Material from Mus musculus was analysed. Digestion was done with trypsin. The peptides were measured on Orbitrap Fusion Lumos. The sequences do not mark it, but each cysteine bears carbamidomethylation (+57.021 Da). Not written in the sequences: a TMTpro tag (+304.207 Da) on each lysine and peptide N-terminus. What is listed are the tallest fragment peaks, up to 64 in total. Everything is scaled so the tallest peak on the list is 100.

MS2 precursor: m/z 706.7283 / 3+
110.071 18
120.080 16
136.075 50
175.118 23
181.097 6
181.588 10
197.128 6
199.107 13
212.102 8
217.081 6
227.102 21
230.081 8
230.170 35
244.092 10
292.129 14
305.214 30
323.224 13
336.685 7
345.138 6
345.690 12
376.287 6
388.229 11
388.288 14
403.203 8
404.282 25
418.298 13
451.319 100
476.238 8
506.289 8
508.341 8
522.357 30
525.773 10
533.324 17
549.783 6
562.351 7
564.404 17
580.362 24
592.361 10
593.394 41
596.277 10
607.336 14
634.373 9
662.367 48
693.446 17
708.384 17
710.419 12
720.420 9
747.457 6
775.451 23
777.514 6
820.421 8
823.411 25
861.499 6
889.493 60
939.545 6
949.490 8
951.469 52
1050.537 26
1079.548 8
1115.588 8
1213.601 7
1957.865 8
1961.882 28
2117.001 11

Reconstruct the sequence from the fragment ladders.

The precursor is at m/z 706.7283, its charge is 3+, and its neutral mass is 2117.163 Da.

y ions read from the C-terminal end; the starting point is water plus a proton (19.018):
y1 451.319: +432.301 = K(+304.21)
y2 522.357: +71.038 = A
y3 593.394: +71.037 = A
y5 777.514: +184.120 = a gap consistent with A + L/I
Difference between MH+ and the last y ion: 1340.66 = a gap, left open

b ladder, read from the N-terminal end, beginning with a proton (1.007):
b2 506.289: +505.282 = a gap consistent with N + S, after taking off the terminal +304.21
b3 607.336: +101.047 = T
b4 708.384: +101.048 = T
b5 823.411: +115.027 = D
b6 951.469: +128.058 = Q
b7 1050.537: +99.068 = V
b8 1213.601: +163.064 = Y

Joining the ladders at b 1213.601 and y 777.514: 128.06 = Q

The steps fix <505.282>TTDQVYQ<184.120>AAK, where a mass stands for residues that they leave open.

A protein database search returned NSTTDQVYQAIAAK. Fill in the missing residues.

(+304.21)-NS accounts for the 505.282 gap (calc. 505.282).
AI accounts for the 184.120 gap (calc. 184.121).
The peptide's calculated mass is 2117.161 Da.

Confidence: 99%
Peak labels:
ion	m/z
Imm-Y	136.08
intact tag	305.21
int TDQ	345.14
y1	451.32
b2	506.29
y2	522.36
y3	593.39
b3	607.34
b4	708.38
y5	777.51
b5	823.41
b6	951.47
b7	1050.54
b8	1213.60